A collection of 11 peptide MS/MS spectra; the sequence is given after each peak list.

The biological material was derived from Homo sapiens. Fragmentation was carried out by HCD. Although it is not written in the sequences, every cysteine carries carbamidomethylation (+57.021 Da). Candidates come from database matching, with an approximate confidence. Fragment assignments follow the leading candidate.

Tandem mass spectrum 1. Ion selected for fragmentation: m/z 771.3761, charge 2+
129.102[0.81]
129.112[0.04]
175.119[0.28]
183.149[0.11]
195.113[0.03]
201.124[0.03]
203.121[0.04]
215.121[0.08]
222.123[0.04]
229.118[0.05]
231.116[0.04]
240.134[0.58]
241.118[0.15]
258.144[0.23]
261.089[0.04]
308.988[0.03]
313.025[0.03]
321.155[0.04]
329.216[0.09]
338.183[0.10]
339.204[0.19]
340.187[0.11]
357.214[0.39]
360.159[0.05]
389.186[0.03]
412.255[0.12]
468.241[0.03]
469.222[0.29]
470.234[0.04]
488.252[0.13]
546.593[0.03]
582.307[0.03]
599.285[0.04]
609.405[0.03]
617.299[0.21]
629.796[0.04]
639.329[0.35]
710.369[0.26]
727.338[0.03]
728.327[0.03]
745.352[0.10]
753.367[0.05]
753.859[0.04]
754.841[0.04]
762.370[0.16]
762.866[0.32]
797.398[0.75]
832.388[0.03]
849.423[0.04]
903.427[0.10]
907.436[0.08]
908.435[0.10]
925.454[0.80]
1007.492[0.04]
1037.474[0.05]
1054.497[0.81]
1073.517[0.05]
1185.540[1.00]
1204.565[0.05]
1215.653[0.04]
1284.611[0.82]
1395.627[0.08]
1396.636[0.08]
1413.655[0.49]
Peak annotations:
y10 1185.54
y11 1284.61
y9 1054.50
y8 925.45
y7 797.40
b2-H2O 240.13
y12 1413.66
b3 357.21
y5 639.33
prec-NH3++ 762.87
y3 469.22
y1 175.12
y6 710.37
b2 258.14
b5 617.30
b3-H2O 339.20
prec-H2O++ 762.37
b2-NH3 241.12
b4 488.25
b3-NH3 340.19
y2 338.18
b6 745.35
b8 903.43
y8-NH3 908.44
a3 329.22
y12-NH3 1396.64
y8-H2O 907.44
y12-H2O 1395.63
internal EVM 360.16
b11 1204.57
internal EV 229.12
y9-NH3 1037.47
b10 1073.52
y2-NH3 321.16
immonium R 129.11
internal VM-CO 203.12
b5-H2O 599.29
internal ME 261.09
internal VM 231.12
y4 582.31
b6-H2O 727.34
b7 832.39
internal EV-CO 201.12
b6-NH3 728.33
Candidate: KEVMEQSAGIMYR
Est. probability: 99%
Lower-ranked matches: nothing close
Error: -0.1 ppm
Cleavages seen: 12 of 12
Measured neutral mass: 1540.738 Da

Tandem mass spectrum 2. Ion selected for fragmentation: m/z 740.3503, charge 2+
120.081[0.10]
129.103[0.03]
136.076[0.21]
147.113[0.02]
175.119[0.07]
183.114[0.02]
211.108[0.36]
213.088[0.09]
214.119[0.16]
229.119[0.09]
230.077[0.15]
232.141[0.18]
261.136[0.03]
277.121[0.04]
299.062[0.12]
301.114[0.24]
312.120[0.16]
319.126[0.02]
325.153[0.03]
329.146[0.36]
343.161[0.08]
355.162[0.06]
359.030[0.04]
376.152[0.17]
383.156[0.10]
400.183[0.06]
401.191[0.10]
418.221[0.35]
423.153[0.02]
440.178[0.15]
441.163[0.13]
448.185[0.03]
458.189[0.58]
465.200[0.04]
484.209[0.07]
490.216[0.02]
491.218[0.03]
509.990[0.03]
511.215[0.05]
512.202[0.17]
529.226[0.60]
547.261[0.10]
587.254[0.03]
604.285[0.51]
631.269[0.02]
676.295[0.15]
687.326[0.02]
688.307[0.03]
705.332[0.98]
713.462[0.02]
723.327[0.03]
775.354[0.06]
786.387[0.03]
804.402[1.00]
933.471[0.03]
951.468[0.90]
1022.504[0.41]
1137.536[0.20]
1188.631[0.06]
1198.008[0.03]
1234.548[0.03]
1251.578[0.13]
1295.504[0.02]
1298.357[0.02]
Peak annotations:
y7 804.40
y6 705.33
y8 951.47
b5 529.23
b4 458.19
y5 604.29
y9 1022.50
b2-H2O 211.11
internal VND 329.15
y3 418.22
internal NDA 301.11
y10 1137.54
y2 232.14
b5-NH3 512.20
internal VN 214.12
internal ND 230.08
b4-H2O 440.18
b6 676.30
y11 1251.58
b4-NH3 441.16
y4 547.26
immonium F 120.08
y3-NH3 401.19
b2 229.12
b3 343.16
y1 175.12
internal VNDA 400.18
b5-H2O 511.22
y7-H2O 786.39
internal NDAF 448.19
y11-NH3 1234.55
b3-H2O 325.15
y6-NH3 688.31
y5-NH3 587.25
y6-H2O 687.33
Candidate: [+42.0106]-SVNDAFVTGEWGR
Est. probability: 99%
Lower-ranked matches: nothing close
Error: +4.8 ppm
Cleavages seen: 11 of 12
Measured neutral mass: 1478.686 Da

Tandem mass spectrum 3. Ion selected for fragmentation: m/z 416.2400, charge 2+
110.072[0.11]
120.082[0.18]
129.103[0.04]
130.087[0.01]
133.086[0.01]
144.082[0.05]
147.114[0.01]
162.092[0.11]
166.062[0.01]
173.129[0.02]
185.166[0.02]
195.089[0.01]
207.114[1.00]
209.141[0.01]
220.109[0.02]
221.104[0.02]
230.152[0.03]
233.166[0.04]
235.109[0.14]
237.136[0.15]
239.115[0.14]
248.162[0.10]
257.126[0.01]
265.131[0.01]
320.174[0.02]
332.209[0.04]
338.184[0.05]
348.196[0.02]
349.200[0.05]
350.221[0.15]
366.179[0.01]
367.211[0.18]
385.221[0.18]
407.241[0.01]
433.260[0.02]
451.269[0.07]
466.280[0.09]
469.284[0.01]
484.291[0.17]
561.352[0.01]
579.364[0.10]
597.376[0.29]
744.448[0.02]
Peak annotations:
a2 207.11
y5 597.38
immonium F 120.08
y3 385.22
y3-H2O 367.21
y4 484.29
internal IVH 350.22
internal VH 237.14
b2 235.11
internal HT 239.12
immonium H 110.07
y2 248.16
y5-H2O 579.36
y4-H2O 466.28
internal IVHT 451.27
internal VHT 338.18
y1-H2O 129.10
y2-H2O 230.15
b3 348.20
internal VHT-H2O 320.17
internal HT-H2O 221.10
y6 744.45
y1 147.11
internal VH-CO 209.14
prec-H2O++ 407.24
y1-NH3 130.09
Candidate: SFIVHTK
Est. probability: 99%
Lower-ranked matches: nothing close
Error: +0.5 ppm
Cleavages seen: 6 of 6
Measured neutral mass: 830.465 Da

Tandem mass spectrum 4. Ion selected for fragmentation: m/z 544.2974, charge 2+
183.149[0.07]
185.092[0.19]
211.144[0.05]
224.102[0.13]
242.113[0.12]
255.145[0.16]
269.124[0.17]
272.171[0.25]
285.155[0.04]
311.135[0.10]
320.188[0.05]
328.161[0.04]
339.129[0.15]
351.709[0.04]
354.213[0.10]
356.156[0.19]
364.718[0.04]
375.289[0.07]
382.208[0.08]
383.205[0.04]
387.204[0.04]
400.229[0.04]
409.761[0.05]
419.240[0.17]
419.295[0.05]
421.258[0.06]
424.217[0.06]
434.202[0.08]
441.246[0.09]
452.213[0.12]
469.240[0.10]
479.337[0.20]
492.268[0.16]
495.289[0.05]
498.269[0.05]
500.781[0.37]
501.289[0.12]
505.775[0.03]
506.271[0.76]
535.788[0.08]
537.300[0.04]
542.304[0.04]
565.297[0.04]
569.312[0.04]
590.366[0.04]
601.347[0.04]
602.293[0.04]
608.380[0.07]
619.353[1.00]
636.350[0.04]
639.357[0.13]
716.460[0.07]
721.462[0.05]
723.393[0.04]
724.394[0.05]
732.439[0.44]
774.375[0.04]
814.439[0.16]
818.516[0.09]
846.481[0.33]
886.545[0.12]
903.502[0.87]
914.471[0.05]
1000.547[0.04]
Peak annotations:
y5 619.35
y8 903.50
y4 506.27
y6 732.44
y9++ 500.78
y7 846.48
y2 272.17
b2 185.09
b4 356.16
internal PGN 269.12
y3 419.24
y9-NH3++ 492.27
y2-NH3 255.15
b4-NH3 339.13
b3-H2O 224.10
b3 242.11
b5-NH3 452.21
b5 469.24
a5 441.25
internal PGNL 382.21
prec-NH3++ 535.79
internal PGNLL 495.29
a4 328.16
internal GNL 285.16
b6-NH3 565.30
y9 1000.55
y5-H2O 601.35
Candidate: SPGNLLSFPR
Est. probability: 99%
Lower-ranked matches: nothing close
Error: -1.8 ppm
Cleavages seen: 8 of 9
Measured neutral mass: 1086.580 Da

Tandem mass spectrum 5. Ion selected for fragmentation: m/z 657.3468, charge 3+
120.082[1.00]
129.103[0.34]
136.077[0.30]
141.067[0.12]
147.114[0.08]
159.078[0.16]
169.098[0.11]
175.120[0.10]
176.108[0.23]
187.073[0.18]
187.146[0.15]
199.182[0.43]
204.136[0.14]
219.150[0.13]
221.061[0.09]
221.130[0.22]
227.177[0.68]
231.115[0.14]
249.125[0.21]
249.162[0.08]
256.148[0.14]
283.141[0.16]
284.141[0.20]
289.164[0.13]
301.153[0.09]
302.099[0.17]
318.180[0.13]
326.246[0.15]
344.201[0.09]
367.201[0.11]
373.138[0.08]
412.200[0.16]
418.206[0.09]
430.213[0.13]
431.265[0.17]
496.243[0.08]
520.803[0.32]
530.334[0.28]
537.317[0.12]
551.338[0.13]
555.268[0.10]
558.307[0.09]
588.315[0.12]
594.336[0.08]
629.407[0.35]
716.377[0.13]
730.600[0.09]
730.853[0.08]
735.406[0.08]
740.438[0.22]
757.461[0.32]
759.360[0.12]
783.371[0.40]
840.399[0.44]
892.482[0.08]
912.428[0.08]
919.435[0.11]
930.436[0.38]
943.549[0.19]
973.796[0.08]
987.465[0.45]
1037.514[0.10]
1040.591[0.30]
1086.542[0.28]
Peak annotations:
immonium F 120.08
b8 783.37
b9 930.44
y6 629.41
y1-H2O 129.10
y9++ 520.80
y7 757.46
y9 1040.59
y5 530.33
y7-NH3 740.44
internal PW 284.14
y8 943.55
b2 187.07
y4 431.27
b3 302.10
internal PGQ 283.14
a2 159.08
internal PWQ 412.20
y2 204.14
internal PW-CO 256.15
y3 318.18
internal PGQF 430.21
y3-NH3 301.15
y1 147.11
y16++ 892.48
b4 373.14
y10++ 594.34
b9-H2O 912.43
y13++ 735.41
Candidate: GEDAKPGQFPWQVVLNGK
Est. probability: 99%
Lower-ranked matches: nothing close
Error: +6.5 ppm
Cleavages seen: 14 of 17
Measured neutral mass: 1969.019 Da

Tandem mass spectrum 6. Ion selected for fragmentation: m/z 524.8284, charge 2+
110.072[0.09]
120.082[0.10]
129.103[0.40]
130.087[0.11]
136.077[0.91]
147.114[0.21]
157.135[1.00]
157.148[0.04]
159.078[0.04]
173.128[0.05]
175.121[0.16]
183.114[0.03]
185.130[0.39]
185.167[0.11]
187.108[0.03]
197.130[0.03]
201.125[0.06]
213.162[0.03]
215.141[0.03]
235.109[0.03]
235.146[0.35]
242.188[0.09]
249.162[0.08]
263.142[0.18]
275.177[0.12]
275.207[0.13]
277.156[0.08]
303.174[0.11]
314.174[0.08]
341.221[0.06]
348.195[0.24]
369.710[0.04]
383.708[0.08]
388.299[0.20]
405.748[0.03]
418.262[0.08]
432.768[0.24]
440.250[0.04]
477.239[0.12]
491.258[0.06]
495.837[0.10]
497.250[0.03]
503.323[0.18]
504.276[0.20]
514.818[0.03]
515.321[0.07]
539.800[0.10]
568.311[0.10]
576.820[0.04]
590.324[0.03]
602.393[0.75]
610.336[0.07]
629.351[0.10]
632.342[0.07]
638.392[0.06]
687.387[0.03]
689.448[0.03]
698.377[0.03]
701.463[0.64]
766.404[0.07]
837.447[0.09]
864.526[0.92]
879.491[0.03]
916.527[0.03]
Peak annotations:
a2 157.14
y7 864.53
immonium Y 136.08
y5 602.39
y6 701.46
y1-H2O 129.10
b2 185.13
internal YV-CO 235.15
y7++ 432.77
b3 348.20
y1 147.11
y3 388.30
y4 503.32
internal YV 263.14
y2 275.21
internal YVVD 477.24
y1-NH3 130.09
internal LK 242.19
internal VVD 314.17
internal LY 277.16
internal LY-CO 249.16
Candidate: ALYVVDLKK
Est. probability: 99%
Lower-ranked matches: nothing close
Error: +9.0 ppm
Cleavages seen: 7 of 8
Measured neutral mass: 1047.642 Da

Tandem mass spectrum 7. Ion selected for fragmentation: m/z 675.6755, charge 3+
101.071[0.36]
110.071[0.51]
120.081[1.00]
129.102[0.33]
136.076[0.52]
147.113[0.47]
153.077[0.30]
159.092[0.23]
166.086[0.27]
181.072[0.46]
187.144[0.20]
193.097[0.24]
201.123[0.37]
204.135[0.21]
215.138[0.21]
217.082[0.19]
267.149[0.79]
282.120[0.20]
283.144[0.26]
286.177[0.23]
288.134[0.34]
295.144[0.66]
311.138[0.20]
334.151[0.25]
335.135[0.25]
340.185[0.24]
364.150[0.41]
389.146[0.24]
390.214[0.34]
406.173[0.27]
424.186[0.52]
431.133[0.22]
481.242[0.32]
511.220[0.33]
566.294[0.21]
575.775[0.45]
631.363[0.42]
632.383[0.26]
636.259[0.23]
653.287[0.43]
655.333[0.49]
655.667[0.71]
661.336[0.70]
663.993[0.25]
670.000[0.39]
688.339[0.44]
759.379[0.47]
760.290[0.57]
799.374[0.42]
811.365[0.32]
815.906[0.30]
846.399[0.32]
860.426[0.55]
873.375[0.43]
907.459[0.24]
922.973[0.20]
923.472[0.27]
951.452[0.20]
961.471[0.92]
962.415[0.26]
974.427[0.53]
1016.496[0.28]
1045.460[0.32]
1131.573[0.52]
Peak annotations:
immonium F 120.08
y8 961.47
y7 860.43
y10 1131.57
immonium H 110.07
y6 759.38
y1 147.11
b1 181.07
y5 688.34
b5 653.29
prec-NH3+++ 670.00
immonium Q 101.07
y1-H2O 129.10
y8++ 481.24
a1 153.08
y14++ 815.91
y16++ 13C 923.47
y10++ 566.29
y16++ 922.97
b8 951.45
b2 282.12
Candidate: [+43.0058]-HTIEEIQGLTTAHEQFK
Est. probability: 99%
Lower-ranked matches: nothing close
Error: +4.1 ppm
Cleavages seen: 11 of 16
Measured neutral mass: 2024.005 Da

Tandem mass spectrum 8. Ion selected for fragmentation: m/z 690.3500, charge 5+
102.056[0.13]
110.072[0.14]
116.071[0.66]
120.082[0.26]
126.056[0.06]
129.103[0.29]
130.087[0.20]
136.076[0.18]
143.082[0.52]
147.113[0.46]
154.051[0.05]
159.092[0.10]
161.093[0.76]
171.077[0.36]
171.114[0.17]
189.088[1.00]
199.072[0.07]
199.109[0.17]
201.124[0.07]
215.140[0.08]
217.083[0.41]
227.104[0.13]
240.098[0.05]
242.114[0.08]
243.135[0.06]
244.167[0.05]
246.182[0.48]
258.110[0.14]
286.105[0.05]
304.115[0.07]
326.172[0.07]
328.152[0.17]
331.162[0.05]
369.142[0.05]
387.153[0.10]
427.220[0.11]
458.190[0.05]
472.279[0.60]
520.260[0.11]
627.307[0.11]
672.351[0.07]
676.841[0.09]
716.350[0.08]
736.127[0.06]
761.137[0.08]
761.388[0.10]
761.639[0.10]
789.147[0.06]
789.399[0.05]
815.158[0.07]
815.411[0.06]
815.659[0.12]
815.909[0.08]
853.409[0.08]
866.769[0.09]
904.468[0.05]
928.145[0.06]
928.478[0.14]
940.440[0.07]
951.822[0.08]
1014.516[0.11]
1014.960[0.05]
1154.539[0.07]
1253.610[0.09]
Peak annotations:
y4 472.28
y2 246.18
y1 147.11
y1-H2O 129.10
y1-NH3 130.09
internal TPE 328.15
immonium H 110.07
immonium E 102.06
y9++ 520.26
y11++ 627.31
internal TPEV 427.22
y12++ 676.84
y11 1253.61
y6 716.35
y7 853.41
y10 1154.54
y8 940.44
internal PEV 326.17
Candidate: [+42.0106]-PKPKDTLMISRTPEVTCVVVDVSHEDPEVK
Est. probability: 90%
Lower-ranked matches: nothing close
Error: -8.4 ppm
Cleavages seen: 10 of 29
Measured neutral mass: 3446.714 Da

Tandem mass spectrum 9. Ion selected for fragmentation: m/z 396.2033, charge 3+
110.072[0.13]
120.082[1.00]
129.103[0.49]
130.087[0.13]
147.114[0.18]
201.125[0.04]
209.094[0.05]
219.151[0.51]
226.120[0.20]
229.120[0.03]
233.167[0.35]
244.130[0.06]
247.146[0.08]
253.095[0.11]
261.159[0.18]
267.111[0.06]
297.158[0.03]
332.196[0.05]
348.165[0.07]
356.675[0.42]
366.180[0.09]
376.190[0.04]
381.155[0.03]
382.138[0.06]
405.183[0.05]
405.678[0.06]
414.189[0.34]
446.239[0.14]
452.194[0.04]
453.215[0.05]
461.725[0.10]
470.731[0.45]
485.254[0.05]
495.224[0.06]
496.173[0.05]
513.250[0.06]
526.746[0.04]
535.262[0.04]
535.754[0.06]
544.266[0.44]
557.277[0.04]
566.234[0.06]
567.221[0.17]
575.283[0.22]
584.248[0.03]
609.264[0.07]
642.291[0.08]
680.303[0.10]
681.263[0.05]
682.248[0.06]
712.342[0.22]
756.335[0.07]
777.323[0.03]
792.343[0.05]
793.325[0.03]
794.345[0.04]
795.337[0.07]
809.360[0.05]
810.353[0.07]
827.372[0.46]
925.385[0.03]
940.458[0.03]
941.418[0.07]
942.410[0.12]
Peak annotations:
immonium F 120.08
a2 219.15
y1-H2O 129.10
y7 827.37
y8++ 470.73
y9++ 544.27
y6++ 356.68
y7++ 414.19
y5 575.28
y6 712.34
y2 261.16
y1 147.11
y4 446.24
y1-NH3 130.09
immonium H 110.07
internal DH 253.10
y8-H2O++ 461.73
internal LDH 366.18
b2 247.15
y6-NH3++ 348.17
y2-NH3 244.13
internal DHE 382.14
internal FLDH 513.25
y7-NH3++ 405.68
y9-NH3++ 535.75
internal LDHE 495.22
internal HE 267.11
y7-H2O++ 405.18
y3 332.20
y7-H2O 809.36
y5-H2O 557.28
y9-H2O++ 535.26
internal HENA 452.19
internal FLD 376.19
internal LD-CO 201.13
internal HEN 381.16
internal LD 229.12
y8 940.46
Candidate: VFLDHENANK
Est. probability: 99%
Lower-ranked matches: nothing close
Error: +8.6 ppm
Cleavages seen: 9 of 9
Measured neutral mass: 1185.588 Da

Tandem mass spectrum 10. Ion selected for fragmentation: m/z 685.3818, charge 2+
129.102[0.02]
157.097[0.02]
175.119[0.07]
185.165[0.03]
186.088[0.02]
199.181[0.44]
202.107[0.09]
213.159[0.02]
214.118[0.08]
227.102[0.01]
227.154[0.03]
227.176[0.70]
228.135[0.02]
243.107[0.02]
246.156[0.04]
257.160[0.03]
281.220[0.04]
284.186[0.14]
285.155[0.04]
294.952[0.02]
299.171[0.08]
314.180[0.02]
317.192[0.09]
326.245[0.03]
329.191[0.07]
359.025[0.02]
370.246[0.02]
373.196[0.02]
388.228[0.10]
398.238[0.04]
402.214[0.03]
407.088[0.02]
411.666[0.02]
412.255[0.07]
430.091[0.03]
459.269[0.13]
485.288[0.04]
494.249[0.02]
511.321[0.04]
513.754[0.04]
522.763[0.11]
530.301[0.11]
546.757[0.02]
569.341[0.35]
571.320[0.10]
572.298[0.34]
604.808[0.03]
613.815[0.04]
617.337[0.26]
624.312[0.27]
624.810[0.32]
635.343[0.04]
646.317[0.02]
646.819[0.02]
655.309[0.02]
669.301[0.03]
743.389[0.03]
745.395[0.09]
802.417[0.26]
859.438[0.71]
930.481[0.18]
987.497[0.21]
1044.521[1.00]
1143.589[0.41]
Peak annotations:
y13 1044.52
y10 859.44
b2 227.18
a2 199.18
y14 1143.59
y14++ 572.30
y7 617.34
y9 802.42
y12 987.50
y11 930.48
y5 459.27
y13++ 522.76
y6 530.30
y4 388.23
y8 745.40
y3 317.19
internal VGG 214.12
y1 175.12
b6 511.32
internal VGGA 285.16
y2 246.16
y13-H2O++ 513.75
internal LV-CO 185.17
b3 326.25
internal GGQ 243.11
y12++ 494.25
internal VG-CO 129.10
y8++ 373.20
internal LV 213.16
internal VG 157.10
internal GQ 186.09
Candidate: ILVGGAGGQSAAAAAR
Est. probability: 99%
Lower-ranked matches: nothing close
Error: +1.2 ppm
Cleavages seen: 14 of 15
Measured neutral mass: 1368.749 Da

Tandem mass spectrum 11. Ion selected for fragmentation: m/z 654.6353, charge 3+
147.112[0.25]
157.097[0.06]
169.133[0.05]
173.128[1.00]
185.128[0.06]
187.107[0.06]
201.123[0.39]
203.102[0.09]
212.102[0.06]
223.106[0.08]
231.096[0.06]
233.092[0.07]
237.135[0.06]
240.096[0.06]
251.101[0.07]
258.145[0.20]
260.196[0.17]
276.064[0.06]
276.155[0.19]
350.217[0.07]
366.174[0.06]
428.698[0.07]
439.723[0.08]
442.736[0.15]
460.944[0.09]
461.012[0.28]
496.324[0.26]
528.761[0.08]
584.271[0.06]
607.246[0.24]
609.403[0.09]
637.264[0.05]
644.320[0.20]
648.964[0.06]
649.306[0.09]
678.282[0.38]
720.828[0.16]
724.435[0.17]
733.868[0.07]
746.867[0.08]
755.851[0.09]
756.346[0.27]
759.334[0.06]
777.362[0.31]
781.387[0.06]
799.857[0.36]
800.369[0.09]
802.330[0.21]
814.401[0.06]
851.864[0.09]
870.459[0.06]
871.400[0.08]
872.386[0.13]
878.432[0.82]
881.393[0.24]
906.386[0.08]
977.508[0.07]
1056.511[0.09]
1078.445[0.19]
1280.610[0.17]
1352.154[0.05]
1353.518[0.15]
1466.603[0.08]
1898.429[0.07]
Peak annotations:
a2 173.13
y8 878.43
b2 201.12
y15++ 799.86
b15-H2O++ 777.36
y14++ 756.35
y1 147.11
y16++ 881.39
y6 644.32
y2-H2O 258.15
y2 276.16
y12 1280.61
y13++ 720.83
y16-H2O++ 872.39
y8++ 439.72
internal YS-CO 223.11
y9 977.51
internal YS-H2O 233.09
internal YS 251.10
prec-NH3+++ 648.96
y7 781.39
Candidate: SLYSACSSEVPHGPVDQ[+0.9840]K
Est. probability: 99%
Lower-ranked matches: nothing close
Error: +0.2 ppm
Cleavages seen: 11 of 17
Measured neutral mass: 1960.884 Da